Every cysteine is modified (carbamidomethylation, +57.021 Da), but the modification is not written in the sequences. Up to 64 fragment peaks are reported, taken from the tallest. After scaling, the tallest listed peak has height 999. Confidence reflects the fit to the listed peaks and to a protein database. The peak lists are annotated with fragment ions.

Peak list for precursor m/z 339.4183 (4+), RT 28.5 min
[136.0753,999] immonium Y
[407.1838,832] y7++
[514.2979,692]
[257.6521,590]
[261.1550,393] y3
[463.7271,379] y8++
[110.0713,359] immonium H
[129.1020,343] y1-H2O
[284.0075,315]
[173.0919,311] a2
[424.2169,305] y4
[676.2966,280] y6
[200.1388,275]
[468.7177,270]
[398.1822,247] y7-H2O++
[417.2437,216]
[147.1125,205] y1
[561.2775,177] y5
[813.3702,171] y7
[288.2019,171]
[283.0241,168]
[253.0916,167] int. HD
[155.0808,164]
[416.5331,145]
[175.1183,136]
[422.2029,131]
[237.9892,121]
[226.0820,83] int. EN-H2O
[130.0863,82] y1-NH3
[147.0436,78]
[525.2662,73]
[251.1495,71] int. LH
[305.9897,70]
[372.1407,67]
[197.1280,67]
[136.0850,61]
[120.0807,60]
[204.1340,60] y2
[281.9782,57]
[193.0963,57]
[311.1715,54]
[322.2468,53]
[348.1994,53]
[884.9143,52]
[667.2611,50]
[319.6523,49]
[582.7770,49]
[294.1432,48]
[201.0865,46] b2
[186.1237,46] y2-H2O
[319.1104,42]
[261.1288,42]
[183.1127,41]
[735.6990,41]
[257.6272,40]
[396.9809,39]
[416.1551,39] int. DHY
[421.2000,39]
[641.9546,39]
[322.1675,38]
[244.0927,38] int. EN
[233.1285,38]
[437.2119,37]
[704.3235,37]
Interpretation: AENLLHDHYGGK at M+1 (0.90)
Modifications: none
Chemical formula: C59H88N18O19
Monoisotopic mass: 1352.6473 Da
Intensity explained: 54%
Cleavages seen: 9 of 11
Protein's organism: Homo sapiens
Observed mass: 1353.644 Da (M+1 peak)

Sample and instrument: Sample species: Homo sapiens. Protein digestion was performed with trypsin. How were the ions fragmented? By HCD.